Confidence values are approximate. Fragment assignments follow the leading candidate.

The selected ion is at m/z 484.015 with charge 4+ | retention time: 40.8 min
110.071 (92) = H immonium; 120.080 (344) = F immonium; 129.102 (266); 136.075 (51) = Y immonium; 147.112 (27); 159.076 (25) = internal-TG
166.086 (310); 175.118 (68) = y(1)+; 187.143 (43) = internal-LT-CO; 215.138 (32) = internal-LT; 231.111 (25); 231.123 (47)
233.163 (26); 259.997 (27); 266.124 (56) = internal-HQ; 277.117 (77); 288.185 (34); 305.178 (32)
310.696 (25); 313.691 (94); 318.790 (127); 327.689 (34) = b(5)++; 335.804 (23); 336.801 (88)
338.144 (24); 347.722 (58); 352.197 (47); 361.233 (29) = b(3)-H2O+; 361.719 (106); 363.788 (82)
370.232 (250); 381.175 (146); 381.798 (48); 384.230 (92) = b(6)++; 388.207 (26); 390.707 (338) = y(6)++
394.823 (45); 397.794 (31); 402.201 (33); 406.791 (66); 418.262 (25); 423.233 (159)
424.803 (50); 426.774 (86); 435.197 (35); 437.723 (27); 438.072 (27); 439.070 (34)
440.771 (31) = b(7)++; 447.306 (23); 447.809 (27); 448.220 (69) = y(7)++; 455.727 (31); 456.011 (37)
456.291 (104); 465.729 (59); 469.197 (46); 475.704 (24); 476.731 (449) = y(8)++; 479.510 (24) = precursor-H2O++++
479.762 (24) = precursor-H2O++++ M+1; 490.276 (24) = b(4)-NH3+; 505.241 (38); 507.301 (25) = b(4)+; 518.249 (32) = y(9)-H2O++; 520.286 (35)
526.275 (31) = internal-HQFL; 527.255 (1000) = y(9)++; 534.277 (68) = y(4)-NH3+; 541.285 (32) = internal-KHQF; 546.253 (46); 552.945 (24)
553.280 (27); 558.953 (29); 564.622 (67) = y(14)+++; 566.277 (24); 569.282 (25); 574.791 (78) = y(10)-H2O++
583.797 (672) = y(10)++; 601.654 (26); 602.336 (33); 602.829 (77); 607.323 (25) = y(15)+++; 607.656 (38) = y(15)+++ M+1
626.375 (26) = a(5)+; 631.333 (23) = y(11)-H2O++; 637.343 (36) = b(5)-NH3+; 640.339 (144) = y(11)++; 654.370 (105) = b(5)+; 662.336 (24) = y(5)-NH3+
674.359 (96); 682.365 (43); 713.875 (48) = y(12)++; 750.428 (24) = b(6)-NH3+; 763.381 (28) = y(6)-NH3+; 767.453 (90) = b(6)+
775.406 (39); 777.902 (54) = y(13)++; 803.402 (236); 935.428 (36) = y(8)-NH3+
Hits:
1. IKHQFLLTGDTQGRYR | 99%
Modified residues: none
Theoretical neutral mass: 1932.0330 Da
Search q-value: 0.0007
Protein: Alpha-1B-glycoprotein (A1BG, P04217)
Location: 77-92
Precursor neutral mass: 1932.031 Da
Order not shown by the fragments: T11-Y15

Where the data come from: The sample is from Homo sapiens. No protease step here; the peptides were measured undigested. Instrument: LTQ Orbitrap, HCD.